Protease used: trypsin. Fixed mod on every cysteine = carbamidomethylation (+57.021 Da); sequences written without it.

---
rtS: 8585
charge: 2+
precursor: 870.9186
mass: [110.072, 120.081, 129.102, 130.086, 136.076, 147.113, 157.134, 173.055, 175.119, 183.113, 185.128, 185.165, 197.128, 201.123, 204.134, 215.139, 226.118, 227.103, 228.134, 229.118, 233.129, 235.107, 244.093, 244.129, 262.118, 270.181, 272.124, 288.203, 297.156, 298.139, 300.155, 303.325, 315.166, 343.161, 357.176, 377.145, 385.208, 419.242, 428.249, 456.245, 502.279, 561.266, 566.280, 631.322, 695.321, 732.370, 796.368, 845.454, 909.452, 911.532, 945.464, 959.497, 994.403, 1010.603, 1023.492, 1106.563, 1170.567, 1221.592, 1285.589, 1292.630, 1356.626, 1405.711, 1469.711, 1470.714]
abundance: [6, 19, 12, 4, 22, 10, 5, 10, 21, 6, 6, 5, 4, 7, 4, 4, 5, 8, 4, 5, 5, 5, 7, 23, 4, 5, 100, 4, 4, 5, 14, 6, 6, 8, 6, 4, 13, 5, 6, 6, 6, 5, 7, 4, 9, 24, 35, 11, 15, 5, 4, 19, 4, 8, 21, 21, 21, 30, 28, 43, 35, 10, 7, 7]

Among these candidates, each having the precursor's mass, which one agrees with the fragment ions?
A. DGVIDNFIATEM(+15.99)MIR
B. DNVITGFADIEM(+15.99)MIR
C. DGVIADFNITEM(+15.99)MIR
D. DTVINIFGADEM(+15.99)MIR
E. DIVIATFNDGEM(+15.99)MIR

Answer: C
Matches (b and y ions) = 12 for A, 5 for B, 17 for C, 5 for D and 6 for E.

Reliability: 90%
Alternatives: DGVIADFNITEMM(+15.99)IR - 10%
Identified fragments (top candidate):
120.081	immonium F
157.134	internal IA-CO
173.055	b2
175.119	y1
185.128	internal IA
197.128	internal IT-H2O
215.139	internal IT
228.134	internal NI
244.129	a3
262.118	internal FN
270.181	internal GVI
272.124	b3
288.203	y2
300.155	internal IAD
377.145	internal DFN
385.208	b4
419.242	y3
428.249	a5
456.245	b5
502.279	y4-CH4SO
566.280	y4
631.322	y5-CH4SO
695.321	y5
732.370	y6-CH4SO
796.368	y6
845.454	y7-CH4SO
909.452	y7
945.464	b9
959.497	y8-CH4SO
1023.492	y8
1106.563	y9-CH4SO
1170.567	y9
1221.592	y10-CH4SO
1285.589	y10
1292.630	y11-CH4SO
1356.626	y11
1405.711	y12-CH4SO
1469.711	y12
1470.714	y12 isotope